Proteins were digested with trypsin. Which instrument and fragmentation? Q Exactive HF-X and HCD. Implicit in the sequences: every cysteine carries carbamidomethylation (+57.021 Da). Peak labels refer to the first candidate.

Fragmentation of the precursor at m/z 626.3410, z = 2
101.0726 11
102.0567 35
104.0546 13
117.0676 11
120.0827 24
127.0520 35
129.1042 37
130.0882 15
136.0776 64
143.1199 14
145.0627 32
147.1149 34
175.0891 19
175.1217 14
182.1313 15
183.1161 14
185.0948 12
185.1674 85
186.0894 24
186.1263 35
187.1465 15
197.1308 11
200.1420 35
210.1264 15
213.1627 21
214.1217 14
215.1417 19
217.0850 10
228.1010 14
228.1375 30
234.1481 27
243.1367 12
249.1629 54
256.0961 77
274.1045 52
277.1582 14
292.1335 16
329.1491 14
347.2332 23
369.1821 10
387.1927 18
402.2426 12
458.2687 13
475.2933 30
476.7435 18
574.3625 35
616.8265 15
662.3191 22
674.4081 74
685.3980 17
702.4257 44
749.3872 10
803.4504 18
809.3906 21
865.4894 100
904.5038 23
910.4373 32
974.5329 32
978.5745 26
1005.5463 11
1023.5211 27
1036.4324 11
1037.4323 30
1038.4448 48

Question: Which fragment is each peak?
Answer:
ion	m/z
y1 +K	147.1149
y2 +S	234.1481
y3 +L	347.2332
y4 +Q	475.2933
y5 +V	574.3625
y6 +Q	702.4257
y7 +Y	865.4894
y8 +L	978.5745
b2 +GS	145.0627
b3 +E	274.1045
b4 +L	387.1927
y1-H2O	129.1042
y1-NH3	130.0882
y4-NH3	458.2687
y6-NH3	685.3980
b2-H2O	127.0520
b3-H2O	256.0961
b4-H2O	369.1821
a2	117.0676
Q immonium	101.0726
E immonium	102.0567
Y immonium	136.0776

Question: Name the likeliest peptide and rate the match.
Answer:
- GSELYQVQLSK 0.99
Another precursor seems to contribute: SGTTTEPAIAFR, 2+, precursor 625.83. Ions: y1 175.1217, y6 674.4081, y7 803.4504, y8 904.5038, y9 1005.5463